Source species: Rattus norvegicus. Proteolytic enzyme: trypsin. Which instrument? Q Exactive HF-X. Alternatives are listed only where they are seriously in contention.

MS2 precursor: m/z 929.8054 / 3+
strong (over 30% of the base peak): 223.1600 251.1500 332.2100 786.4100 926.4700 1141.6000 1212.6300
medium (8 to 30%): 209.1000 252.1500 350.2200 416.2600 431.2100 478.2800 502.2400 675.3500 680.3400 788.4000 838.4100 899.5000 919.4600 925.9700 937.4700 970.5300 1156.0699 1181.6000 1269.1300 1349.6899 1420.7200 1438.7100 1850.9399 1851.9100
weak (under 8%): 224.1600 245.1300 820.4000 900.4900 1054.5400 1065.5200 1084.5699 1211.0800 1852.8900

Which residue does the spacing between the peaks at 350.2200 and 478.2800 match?
Difference 128.0600, in line with glutamine (Q) (residue mass 128.0586).

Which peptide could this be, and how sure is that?
1. HLVQSDGTVPFWAHAGNAIPSADQIR (near certain, 99%)

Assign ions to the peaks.
- b_2, 251.15
- y_7, 786.41
- y_11, 1141.60
- y_12, 1212.63
- b_3-H2O, 332.21
- y_17++ M+1, 926.47
- y_3, 416.26
- b_9, 937.47
- b_3, 350.22
- y_13, 1349.69
- y_17++, 925.97
- y_17, 1850.94
- y_14, 1420.72
- y_13++, 675.35
- b_9-H2O, 919.46
- y_8, 899.50
- b_4, 478.28
- b_14++, 788.40
- b_13, 1438.71
- y_24++, 1269.13
- y_9, 970.53
- b_6, 680.34
- b_11, 1181.60
- b_8, 838.41
- int PFW, 431.21
- y_23-NH3++, 1211.08
- y_10, 1084.57
- int PF, 245.13
- b_8-H2O, 820.40
- y_20++, 1054.54

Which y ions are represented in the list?
y3, y7, y8, y9, y10, y11, y12, y13, y14, y17, y20 and y24.

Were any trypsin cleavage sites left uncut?
No.

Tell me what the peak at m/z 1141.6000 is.
The peak at m/z 1141.6000 is y_11: the last 11 residues (GNAIPSADQIR), charge 1+.